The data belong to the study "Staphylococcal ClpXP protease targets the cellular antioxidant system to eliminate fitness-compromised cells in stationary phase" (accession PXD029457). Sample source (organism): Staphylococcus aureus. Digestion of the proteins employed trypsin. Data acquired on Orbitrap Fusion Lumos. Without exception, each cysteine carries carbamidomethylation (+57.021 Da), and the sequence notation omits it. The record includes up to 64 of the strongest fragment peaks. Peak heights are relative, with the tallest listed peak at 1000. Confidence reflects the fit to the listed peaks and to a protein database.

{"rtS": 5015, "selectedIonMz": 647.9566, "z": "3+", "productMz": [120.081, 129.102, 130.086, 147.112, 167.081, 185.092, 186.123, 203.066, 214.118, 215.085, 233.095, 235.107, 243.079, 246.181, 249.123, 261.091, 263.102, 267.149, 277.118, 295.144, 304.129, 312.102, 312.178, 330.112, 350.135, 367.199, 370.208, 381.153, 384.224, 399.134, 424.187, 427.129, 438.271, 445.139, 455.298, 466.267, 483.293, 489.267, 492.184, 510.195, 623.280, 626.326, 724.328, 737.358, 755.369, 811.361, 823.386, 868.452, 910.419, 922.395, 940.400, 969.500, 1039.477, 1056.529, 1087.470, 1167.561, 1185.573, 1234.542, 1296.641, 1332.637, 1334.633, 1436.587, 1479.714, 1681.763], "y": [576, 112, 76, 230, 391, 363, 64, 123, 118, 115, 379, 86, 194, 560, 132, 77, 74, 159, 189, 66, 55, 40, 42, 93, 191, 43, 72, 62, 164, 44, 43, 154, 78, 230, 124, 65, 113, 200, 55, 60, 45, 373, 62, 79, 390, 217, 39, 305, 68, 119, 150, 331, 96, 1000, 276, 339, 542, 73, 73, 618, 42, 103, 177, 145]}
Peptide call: EMSDFFESTIEHGADVK (99%)
Mods: none
Elemental formula: C84H124N20O31S
Cleavages seen: 12 of 16
Protein's organism: Staphylococcus aureus
Annotation:
mz,ion
120.081,Imm-F
129.102,y(1)-H2O
130.086,y(1)-NH3
147.112,y(1)
203.066,int. SD
233.095,a(2)
235.107,int. DF-CO
243.079,b(2)-H2O
246.181,y(2)
249.123,int. FE-CO
261.091,b(2)
263.102,int. DF
267.149,int. FF-CO
277.118,int. FE
295.144,int. FF
330.112,b(3)-H2O
350.135,int. SDF
381.153,int. HGAD
424.187,int. FFE
445.139,b(4)-H2O
489.267,y(5)
626.326,y(6)
737.358,y(7)-H2O
755.369,y(7)
868.452,y(8)
969.500,y(9)
1056.529,y(10)
1167.561,y(11)-H2O
1185.573,y(11)
1332.637,y(12)
1479.714,y(13)
1681.763,y(15)